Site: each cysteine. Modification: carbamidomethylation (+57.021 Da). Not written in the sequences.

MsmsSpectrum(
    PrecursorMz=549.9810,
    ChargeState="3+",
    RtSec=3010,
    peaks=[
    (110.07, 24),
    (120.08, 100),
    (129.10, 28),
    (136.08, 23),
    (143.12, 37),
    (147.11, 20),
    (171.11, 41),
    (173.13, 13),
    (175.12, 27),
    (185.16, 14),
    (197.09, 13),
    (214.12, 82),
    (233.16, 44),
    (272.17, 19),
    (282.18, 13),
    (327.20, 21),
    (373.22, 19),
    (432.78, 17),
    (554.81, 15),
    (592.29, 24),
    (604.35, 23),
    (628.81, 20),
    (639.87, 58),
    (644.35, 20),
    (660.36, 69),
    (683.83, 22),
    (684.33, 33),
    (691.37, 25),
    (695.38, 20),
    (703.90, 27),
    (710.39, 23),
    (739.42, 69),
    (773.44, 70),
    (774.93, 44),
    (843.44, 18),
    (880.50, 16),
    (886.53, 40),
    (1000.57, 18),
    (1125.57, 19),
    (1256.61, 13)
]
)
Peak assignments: 739.42 y_13++; 639.87 y_11++; 774.93 y_14++; 171.11 b_2; 143.12 a_2; 703.90 y_12++; 175.12 y_1; 110.07 immonium H; 604.35 y_10++; 695.38 y_12-NH3++; 432.78 y_7++; 554.81 y_9++
Proposed sequence: VAAQAVEDVLHIARR
Confidence: confident, 99%
Modified residues: none; Precursor error: -0.3 ppm; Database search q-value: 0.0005; Observed mass: 1646.921 Da; Residues whose order the peaks leave open: E7-D8, V9-R14
Likely co-fragmented peptide: VNILGEVVEK/2 at m/z 550.32, with 147.11 y_1; 214.12 b_2; 327.20 b_3; 660.36 y_6; 773.44 y_7; 886.53 y_8; 1000.57 y_9

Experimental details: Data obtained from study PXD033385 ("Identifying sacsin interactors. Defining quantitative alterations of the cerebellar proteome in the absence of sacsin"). Organisms in this study: Homo sapiens and Mus musculus. Sample conditions: strain: C57BL/6; material: cerebellum; genotype: Sacs knockout; extract: whole tissue lysate (8 M urea); method: Orbitrap Exploris 480. The digest was prepared with trypsin. MS/MS fragmentation: HCD.